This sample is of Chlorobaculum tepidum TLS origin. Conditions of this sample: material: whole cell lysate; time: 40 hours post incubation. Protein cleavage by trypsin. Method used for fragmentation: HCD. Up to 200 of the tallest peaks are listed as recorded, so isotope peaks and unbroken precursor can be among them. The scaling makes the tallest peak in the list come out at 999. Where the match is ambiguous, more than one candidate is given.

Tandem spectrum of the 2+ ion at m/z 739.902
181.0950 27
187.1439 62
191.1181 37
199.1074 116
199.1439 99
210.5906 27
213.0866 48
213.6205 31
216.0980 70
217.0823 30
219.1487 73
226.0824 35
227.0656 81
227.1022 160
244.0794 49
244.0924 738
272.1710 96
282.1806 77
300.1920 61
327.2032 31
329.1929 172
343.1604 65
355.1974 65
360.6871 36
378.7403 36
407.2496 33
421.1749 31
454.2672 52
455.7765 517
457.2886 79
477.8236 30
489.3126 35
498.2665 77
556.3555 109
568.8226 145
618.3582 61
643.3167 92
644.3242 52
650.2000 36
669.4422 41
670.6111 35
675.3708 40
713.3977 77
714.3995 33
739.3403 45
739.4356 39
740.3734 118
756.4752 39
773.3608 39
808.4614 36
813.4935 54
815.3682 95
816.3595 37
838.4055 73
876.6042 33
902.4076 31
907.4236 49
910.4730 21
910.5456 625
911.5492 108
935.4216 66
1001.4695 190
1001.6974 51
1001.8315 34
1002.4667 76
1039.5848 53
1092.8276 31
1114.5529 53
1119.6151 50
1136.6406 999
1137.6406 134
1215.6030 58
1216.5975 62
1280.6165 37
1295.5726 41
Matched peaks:
- y3+ +PGR, 329.1929
- y4+ +K, 457.2886
- y5+ +V, 556.3555
- y6+ +I, 669.4422
- y7+ +S, 756.4752
- y7++, 378.7403
- y8+ +G, 813.4935
- y8++, 407.2496
- y9+ +P, 910.5456
- y9++, 455.7765
- y10+ +E, 1039.5848
- y11+ +P, 1136.6406
- y11++, 568.8226
- y12++ +V, 618.3582
- b2+ +DQ, 244.0924
- b3+ +V, 343.1604
- y11-NH3+, 1119.6151
- b2-H2O+, 226.0824
- b2-NH3+, 227.0656
- a2+, 216.0980
- int PE-CO, 199.1074
- int PE, 227.1022
- int SIV-H2O, 282.1806
- int SIV, 300.1920
- int PGSI, 355.1974
- int PGSIV, 454.2672
- y9+ isotope, 911.5492
- y11+ isotope, 1137.6406
Candidate peptides:
* DQVPEPGSIVKPGR: high
Calculated monoisotopic mass: 1477.7889 Da
Intensity explained: 66%
Cleavages seen: 10 of 13
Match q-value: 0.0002
Taxon: Chlorobaculum tepidum
Neutral mass: 1477.789 Da
Termini: one end was not made by the enzyme